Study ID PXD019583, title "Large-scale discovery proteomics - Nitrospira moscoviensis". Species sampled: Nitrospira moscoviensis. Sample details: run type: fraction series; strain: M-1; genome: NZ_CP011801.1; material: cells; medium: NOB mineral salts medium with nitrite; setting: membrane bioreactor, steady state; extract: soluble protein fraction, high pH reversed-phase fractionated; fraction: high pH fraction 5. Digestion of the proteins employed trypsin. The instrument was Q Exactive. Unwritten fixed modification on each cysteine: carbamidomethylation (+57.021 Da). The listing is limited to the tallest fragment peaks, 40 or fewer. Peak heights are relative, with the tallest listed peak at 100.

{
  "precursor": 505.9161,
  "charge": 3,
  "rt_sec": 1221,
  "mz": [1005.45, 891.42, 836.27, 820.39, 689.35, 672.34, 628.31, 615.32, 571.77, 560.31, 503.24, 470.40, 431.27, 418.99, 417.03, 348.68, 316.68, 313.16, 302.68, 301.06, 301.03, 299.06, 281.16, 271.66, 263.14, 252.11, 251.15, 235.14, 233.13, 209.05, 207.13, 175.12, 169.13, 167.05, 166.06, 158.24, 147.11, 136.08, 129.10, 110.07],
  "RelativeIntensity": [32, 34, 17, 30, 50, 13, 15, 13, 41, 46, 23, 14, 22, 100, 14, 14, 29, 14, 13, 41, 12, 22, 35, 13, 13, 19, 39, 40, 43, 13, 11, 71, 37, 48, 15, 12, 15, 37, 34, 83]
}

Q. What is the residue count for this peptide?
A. 12 residues in total.

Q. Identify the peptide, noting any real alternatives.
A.
  M(ox)LLHNAMEEQKR, 0.99

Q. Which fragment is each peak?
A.
- y1, 175.12
- y3, 431.27
- y4, 560.31
- y5, 689.35
- y6, 820.39
- y7, 891.42
- y8 2+, 503.24
- y9 2+, 571.77
- y10 2+, 628.31
- b5 2+, 313.16
- b6 2+, 348.68
- y4-H2O 2+, 271.66
- a2, 233.13
- int LH, 251.15
- int HN, 252.11
- immonium H, 110.07

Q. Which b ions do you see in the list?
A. b5 and b6.

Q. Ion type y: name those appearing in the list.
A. y1, y3, y4, y5, y6, y7, y8, y9 and y10.

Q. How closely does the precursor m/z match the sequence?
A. The deviation from the calculated m/z of 505.9184 is -4.5 ppm.